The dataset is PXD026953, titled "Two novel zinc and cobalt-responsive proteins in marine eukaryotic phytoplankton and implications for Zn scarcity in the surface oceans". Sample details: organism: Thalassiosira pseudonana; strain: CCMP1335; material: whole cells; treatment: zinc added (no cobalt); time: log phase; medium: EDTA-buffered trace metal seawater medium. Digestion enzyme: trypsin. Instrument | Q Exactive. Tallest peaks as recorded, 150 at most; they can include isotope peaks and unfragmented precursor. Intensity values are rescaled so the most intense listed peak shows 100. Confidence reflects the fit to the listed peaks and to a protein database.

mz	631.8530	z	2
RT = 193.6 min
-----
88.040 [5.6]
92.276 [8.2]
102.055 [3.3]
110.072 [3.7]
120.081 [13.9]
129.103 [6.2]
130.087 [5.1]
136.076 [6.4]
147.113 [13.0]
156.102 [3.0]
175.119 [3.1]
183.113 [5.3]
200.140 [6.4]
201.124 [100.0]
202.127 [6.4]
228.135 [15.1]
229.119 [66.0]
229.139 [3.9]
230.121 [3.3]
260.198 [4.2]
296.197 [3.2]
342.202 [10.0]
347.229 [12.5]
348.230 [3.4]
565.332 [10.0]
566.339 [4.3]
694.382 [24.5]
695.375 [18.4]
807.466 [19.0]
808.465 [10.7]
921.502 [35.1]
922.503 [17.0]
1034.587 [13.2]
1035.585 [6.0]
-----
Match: DLLNIEAFSLK, 99%
Modified residues: none
Formula: C58H95N13O18
Monoisotopic mass: 1261.6918 Da
Mass error: -0.3 ppm
Intensity explained: 89%
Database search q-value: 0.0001
Observed mass: 1261.691 Da
Peak assignments: 88.040 a(1), 102.055 imm(E), 120.081 imm(F), 129.103 y(1)-H2O, 130.087 y(1)-NH3, 147.113 y(1), 200.140 LN-CO internal, 201.124 a(2), 202.127 a(2) isotope, 228.135 LN internal, 229.119 b(2), 229.139 LN internal isotope, 230.121 b(2) isotope, 260.198 y(2), 342.202 b(3), 347.229 y(3), 348.230 y(3) isotope, 565.332 y(5), 566.339 y(5) isotope, 694.382 y(6), 807.466 y(7), 808.465 y(7) isotope, 921.502 y(8), 922.503 y(8) isotope, 1034.587 y(9), 1035.585 y(9) isotope